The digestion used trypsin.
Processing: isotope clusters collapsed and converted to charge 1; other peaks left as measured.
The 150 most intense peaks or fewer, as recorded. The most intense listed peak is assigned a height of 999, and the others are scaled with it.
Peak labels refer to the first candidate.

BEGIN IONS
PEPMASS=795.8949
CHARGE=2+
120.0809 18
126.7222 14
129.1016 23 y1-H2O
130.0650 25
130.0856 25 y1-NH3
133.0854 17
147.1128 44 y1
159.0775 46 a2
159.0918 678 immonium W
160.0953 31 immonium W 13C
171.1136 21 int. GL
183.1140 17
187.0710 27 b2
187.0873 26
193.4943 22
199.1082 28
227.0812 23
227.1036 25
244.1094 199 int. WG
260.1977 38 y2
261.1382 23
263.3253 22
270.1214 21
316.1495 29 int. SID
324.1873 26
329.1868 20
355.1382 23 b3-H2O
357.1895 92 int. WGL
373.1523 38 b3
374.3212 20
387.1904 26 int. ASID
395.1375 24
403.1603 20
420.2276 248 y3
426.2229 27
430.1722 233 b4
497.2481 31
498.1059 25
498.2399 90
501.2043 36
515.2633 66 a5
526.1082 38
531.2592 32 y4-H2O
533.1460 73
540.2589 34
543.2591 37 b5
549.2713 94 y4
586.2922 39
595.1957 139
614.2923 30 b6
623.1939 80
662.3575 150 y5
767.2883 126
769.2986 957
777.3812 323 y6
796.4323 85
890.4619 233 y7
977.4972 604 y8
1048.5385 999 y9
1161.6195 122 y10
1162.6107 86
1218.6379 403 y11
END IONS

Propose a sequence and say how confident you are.
GEWGLASIDLEC(+57.02)LK (99%)